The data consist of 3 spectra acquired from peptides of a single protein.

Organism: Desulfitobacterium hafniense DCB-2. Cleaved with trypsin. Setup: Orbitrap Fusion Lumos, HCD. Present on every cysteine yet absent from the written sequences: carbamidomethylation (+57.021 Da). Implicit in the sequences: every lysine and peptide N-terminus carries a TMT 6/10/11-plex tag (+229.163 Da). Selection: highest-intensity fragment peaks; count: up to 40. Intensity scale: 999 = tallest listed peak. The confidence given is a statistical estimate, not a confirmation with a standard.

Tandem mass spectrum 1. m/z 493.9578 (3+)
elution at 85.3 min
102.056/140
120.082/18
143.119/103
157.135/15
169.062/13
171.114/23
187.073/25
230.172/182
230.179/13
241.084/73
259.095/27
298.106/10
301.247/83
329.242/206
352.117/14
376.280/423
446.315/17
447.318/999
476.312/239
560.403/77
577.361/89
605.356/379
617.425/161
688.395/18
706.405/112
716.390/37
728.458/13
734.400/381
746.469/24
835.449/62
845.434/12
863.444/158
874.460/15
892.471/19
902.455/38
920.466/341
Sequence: VFEEEGLAK (very high)
Fragment matches: 102.056 Imm-E | 120.082 Imm-F | 143.119 GL-CO internal | 169.062 EG-H2O internal | 171.114 GL internal | 187.073 EG internal | 230.172 whole tag | 241.084 EE-H2O internal | 259.095 EE internal | 301.247 a1 | 329.242 b1 | 376.280 y1 | 447.318 y2 | 476.312 b2 | 560.403 y3 | 577.361 a3 | 605.356 b3 | 617.425 y4 | 706.405 a4 | 716.390 b4-H2O | 728.458 y5-H2O | 734.400 b4 | 746.469 y5 | 835.449 a5 | 845.434 b5-H2O | 863.444 b5 | 892.471 a6 | 902.455 b6-H2O | 920.466 b6

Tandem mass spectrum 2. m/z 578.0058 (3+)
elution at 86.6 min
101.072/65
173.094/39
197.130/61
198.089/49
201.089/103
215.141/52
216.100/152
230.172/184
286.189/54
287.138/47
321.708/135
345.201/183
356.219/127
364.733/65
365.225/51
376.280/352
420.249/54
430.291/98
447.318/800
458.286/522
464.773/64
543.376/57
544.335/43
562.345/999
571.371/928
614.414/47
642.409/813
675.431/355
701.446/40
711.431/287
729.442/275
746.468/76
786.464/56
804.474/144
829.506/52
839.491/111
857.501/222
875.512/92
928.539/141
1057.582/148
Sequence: DILASQAEIDAK (very high)
Fragment matches: 101.072 Imm-Q | 173.094 AE-CO internal | 198.089 SQ-H2O internal | 201.089 AE internal | 216.100 SQ internal | 230.172 whole tag | 287.138 ASQ internal | 345.201 b1 | 376.280 y1 | 430.291 a2 | 447.318 y2 | 458.286 b2 | 543.376 a3 | 544.335 y3-H2O | 562.345 y3 | 571.371 b3 | 614.414 a4 | 642.409 b4 | 675.431 y4 | 701.446 a5 | 711.431 b5-H2O | 729.442 b5 | 786.464 y5-H2O | 804.474 y5 | 829.506 a6 | 839.491 b6-H2O | 857.501 b6 | 875.512 y6 | 928.539 b7 | 1057.582 b8

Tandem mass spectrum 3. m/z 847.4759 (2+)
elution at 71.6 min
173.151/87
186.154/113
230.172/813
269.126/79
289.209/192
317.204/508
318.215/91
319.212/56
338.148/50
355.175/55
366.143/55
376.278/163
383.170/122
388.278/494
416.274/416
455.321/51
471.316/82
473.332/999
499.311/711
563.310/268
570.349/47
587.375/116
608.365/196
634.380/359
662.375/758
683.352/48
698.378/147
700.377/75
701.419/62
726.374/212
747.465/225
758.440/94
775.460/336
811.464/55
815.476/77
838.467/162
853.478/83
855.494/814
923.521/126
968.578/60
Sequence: SVM(ox)YIPGNNPK (very high)
Fragment matches: 230.172 whole tag | 269.126 PGN internal | 289.209 a1 | 317.204 b1 | 376.278 y1 | 383.170 PGNN internal | 388.278 a2 | 416.274 b2 | 455.321 y2-H2O | 473.332 y2 | 499.311 b3-CH4SO | 563.310 b3 | 570.349 y3-NH3 | 587.375 y3 | 662.375 b4-CH4SO | 698.378 a4 | 701.419 y4 | 726.374 b4 | 758.440 y5 | 775.460 b5-CH4SO | 815.476 precursor-CH4SO²⁺ | 838.467 precursor-H2O²⁺ | 855.494 y6 | 968.578 y7

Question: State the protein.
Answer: Citryl-CoA lyase (Dhaf_3086, B8G048).

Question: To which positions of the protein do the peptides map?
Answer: SVMYIPGNNPK (6-16), VFEEEGLAK (250-258), DILASQAEIDAK (280-291).

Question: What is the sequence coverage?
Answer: Together they cover 32 out of 295 residues (11%).